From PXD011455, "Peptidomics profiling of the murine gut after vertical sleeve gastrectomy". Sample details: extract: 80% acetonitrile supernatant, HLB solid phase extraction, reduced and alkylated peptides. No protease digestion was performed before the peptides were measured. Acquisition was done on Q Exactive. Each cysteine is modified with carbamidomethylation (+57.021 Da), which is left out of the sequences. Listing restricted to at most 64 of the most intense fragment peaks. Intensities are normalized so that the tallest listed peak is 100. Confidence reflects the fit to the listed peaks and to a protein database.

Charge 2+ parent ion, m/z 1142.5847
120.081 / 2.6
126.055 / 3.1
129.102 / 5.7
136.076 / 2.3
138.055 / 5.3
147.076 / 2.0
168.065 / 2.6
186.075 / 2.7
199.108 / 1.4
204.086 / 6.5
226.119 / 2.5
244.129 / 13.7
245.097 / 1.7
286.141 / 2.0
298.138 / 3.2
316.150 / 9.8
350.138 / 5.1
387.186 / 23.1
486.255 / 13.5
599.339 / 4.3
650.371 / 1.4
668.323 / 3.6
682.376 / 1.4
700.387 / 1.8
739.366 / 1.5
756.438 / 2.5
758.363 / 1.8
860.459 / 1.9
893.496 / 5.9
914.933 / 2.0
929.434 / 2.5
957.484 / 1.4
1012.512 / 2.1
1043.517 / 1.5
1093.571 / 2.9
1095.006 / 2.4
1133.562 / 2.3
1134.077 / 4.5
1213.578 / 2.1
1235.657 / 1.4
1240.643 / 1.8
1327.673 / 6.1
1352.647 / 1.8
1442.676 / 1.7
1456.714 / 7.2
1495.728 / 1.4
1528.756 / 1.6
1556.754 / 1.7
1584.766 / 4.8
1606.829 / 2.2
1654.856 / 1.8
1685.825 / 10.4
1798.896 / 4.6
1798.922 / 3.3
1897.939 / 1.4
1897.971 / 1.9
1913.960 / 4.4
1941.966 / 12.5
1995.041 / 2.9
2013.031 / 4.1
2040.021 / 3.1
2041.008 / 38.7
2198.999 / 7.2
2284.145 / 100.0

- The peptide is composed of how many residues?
  21 residues in total.

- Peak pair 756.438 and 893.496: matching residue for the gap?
  The residue matching the gap of 137.058 is histidine (H), residue mass 137.059.

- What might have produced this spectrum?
  (+42.01)-SSVAVLTQESFAEHRSGLVPQ
Conf.: 99%

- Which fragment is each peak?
  120.081 [F immonium] | 147.076 [y1] | 226.119 [y2-H2O] | 244.129 [y2] | 298.138 [b3-H2O] | 316.150 [b3] | 387.186 [b4] | 486.255 [b5] | 599.339 [b6] | 682.376 [b7-H2O] | 700.387 [b7] | 756.438 [y7] | 893.496 [y8] | 914.933 [b17^2+] | 957.484 [b9] | 1012.512 [b19-NH3^2+] | 1093.571 [y10] | 1133.562 [p-H2O^2+] | 1134.077 [p-NH3^2+] | 1240.643 [y11] | 1327.673 [y12] | 1456.714 [y13] | 1584.766 [y14] | 1685.825 [y15] | 1798.896 [y16] | 1897.971 [y17] | 1913.960 [a18] | 1941.966 [b18] | 2013.031 [a19] | 2041.008 [b19] | 2284.145 [p]